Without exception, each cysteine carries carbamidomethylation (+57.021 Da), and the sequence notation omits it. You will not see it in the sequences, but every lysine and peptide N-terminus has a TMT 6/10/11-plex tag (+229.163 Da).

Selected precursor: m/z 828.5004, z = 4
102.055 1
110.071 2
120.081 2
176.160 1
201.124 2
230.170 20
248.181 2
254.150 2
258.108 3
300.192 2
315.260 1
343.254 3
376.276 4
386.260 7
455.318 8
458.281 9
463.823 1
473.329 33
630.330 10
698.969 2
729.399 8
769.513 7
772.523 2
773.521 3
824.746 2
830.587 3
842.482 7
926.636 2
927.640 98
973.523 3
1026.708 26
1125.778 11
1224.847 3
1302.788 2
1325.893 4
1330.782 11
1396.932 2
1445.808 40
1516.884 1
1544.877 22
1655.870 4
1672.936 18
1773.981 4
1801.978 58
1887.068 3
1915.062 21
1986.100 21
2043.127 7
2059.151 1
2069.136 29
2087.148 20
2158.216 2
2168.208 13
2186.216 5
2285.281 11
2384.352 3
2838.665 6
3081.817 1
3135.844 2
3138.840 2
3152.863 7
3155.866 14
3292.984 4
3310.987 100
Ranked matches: {"LDGDVLMKDVQEIATVVVPKPK": 0.99}
Formula: C139[13C]16H264N30[15N]4O41S | Calculated mass: 3309.9757 Da | Intensity explained: 90% | Bonds covered: 20 of 21 | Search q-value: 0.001 | Protein's organism: Homo sapiens | Measured neutral mass: 3309.972 Da
Labelled peaks:
- precursor, 3310.99
- y4, 927.64
- b12, 1801.98
- b9, 1445.81
- y2, 473.33
- b15-18, 2069.14
- y5, 1026.71
- b10, 1544.88
- b13, 1915.06
- b14, 1986.10
- b15, 2087.15
- whole tag, 230.17
- b11, 1672.94
- b16-18, 2168.21
- b8, 1330.78
- b17, 2285.28
- y6, 1125.78
- b4, 630.33
- b2, 458.28
- b5, 729.40
- y2-18, 455.32
- b6, 842.48
- b20, 2838.67
- b16, 2186.22
- a12, 1773.98
- y8, 1325.89
- y1, 376.28
- b18, 2384.35
- y7, 1224.85
- QE internal, 258.11
- b7, 973.52
- a13, 1887.07
- b1, 343.25
- y3, 830.59
- TVV internal, 300.19
- TV internal, 201.12
- y9, 1396.93
- a16, 2158.22
- y9(2+), 698.97
- a8, 1302.79
- a1, 315.26
- a10, 1516.88
- imm(E), 102.06
- a15, 2059.15

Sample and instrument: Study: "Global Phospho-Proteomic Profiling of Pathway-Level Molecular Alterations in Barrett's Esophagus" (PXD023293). The sample material stems from Homo sapiens. Sample conditions: material: esophageal biopsy; multiplexed: Barrett's esophagus, paired adjacent normal and non-Barrett's control biopsies. Peptides were produced with trypsin as the protease. MS/MS acquired on Q Exactive HF-X. Note that fragments of known charge are reported as if singly charged.